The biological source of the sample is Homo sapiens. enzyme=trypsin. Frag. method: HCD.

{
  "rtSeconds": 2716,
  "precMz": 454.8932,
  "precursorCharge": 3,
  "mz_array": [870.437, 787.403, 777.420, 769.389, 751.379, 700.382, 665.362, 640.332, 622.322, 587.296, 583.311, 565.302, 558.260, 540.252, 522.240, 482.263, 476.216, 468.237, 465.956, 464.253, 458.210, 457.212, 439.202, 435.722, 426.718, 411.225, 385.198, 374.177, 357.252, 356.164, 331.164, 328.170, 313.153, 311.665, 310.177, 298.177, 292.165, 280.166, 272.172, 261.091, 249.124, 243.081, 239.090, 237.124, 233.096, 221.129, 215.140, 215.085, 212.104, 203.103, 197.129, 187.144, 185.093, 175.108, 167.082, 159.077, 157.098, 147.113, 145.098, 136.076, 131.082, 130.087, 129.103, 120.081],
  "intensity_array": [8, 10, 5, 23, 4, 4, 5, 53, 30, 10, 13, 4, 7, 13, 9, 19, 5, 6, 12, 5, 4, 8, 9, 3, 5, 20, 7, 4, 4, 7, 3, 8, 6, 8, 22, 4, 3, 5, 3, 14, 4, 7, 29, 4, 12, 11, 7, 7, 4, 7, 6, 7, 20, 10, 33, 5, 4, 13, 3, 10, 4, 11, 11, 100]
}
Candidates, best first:
1. EMLTTFGTATYK (confidence 0.99)
Formula: C61H95N13O20S
Mass error: +3.0 ppm
Share of listed intensity explained: 72%
Taxon: Homo sapiens
Measured neutral mass: 1361.658 Da
Order not fixed by the main ion series: E1-M2
Fragment annotation: {"imm F": 120.081, "y1-H2O": 129.103, "y1-NH3": 130.087, "int GT-CO": 131.082, "imm Y": 136.076, "y1": 147.113, "int GT": 159.077, "int TT-CO": 175.108, "int TT-H2O": 185.093, "int LT-CO": 187.144, "int LT-H2O": 197.129, "int TT": 203.103, "int LT": 215.140, "int TF-CO": 221.129, "a2": 233.096, "b2-H2O": 243.081, "int TF": 249.124, "b2": 261.091, "y2-H2O": 292.165, "y2": 310.177, "y6-H2O++": 311.665, "int GTAT": 331.164, "b3-H2O": 356.164, "b3": 374.177, "y7-H2O++": 385.198, "y3": 411.225, "y8-H2O++": 435.722, "b4-H2O": 457.212, "y4-H2O": 464.253, "y4": 482.263, "b5-H2O": 558.260, "y5-H2O": 565.302, "y5": 583.311, "y6-H2O": 622.322, "y6": 640.332, "y7-H2O": 769.389, "y7": 787.403, "y8-H2O": 870.437}